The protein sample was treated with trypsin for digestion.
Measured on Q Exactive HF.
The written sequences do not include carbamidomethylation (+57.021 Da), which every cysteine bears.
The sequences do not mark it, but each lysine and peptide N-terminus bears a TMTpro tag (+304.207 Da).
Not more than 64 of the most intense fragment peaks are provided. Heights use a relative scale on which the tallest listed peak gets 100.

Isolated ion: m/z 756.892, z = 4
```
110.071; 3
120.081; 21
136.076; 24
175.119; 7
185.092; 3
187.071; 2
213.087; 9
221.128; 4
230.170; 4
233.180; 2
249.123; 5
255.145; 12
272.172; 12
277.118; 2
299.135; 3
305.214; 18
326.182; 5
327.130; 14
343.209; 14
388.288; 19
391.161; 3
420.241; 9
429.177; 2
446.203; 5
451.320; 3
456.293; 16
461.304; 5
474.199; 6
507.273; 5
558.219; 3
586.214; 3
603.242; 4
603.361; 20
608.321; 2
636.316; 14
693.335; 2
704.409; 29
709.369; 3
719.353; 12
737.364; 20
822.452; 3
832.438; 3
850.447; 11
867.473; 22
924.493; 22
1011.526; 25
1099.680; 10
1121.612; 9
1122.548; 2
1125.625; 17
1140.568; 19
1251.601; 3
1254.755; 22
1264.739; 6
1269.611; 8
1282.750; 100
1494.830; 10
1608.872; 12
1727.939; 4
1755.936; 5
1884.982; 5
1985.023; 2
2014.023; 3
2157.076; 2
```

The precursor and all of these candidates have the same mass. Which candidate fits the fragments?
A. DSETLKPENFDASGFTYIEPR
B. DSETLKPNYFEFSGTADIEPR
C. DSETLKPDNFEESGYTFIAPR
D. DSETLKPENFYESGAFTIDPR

DSETLKPDNFEESGYTFIAPR, labeled C. A count of matched b and y ions gives 10 for A, 8 for B, 22 for C and 8 for D.

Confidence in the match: near certain, 99%
What each peak is: b6 at 1282.750 | y6 at 704.409 | y9 at 1011.526 | immonium Y at 136.076 | y8 at 924.493 | y7 at 867.473 | a6 at 1254.755 | immonium F at 120.081 | y5 at 603.361 | b4 at 737.364 | y10 at 1140.568 | tag ion at 305.214 | y4 at 456.293 | b3 at 636.316 | PDN internal at 327.130 | y3 at 343.209 | b9 at 1608.872 | y2-NH3 at 255.145 | b4-H2O at 719.353 | y2 at 272.172 | b5 at 850.447 | b8 at 1494.830 | PD internal at 213.087 | b1 at 420.241 | y11 at 1269.611 | y1 at 175.119 | b6-H2O at 1264.739 | PDNF internal at 474.199 | b11 at 1884.982 | b10 at 1755.936 | TF internal at 249.123 | b2 at 507.273 | y3-NH3 at 326.182 | TF-CO internal at 221.128 | PDNFE internal at 603.242 | a10 at 1727.939 | a5 at 822.452 | NFE internal at 391.161 | y11-H2O at 1251.601 | a4 at 709.369 | b5-H2O at 832.438 | PD-CO internal at 185.092 | b12 at 2014.023 | y16-H2O at 2157.076 | a3 at 608.321 | y10-H2O at 1122.548 | FE internal at 277.118